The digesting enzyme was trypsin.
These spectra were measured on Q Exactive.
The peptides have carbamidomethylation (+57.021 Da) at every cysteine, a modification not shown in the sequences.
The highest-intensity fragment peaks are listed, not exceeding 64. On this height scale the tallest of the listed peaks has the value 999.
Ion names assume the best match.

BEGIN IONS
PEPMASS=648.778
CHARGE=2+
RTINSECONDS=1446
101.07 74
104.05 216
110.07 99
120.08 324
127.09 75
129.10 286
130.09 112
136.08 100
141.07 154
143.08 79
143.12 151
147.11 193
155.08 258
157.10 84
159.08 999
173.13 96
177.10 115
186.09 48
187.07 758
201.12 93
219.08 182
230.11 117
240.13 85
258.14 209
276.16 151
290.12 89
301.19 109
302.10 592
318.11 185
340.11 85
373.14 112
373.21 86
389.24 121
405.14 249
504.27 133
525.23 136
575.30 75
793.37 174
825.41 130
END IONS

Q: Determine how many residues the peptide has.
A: It contains 12 residues.

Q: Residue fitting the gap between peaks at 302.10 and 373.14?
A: The observed gap, 71.04, agrees with the residue mass of alanine (A), 71.04.

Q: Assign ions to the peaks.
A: 147.11: y1 +K | 276.16: y2 +E | 389.24: y3 +I | 504.27: y4 +D | 575.30: y5 +A | 793.37: y7 +SM | 187.07: b2 +DA | 302.10: b3 +D | 373.14: b4 +A | 129.10: y1-H2O | 130.09: y1-NH3 | 258.14: y2-H2O | 159.08: a2 | 219.08: internal-MS | 290.12: internal-AMS | 318.11: internal-DAM | 405.14: internal-DAMS | 104.05: immonium M

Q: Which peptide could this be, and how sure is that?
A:
* DADAMSMADIEK (99%)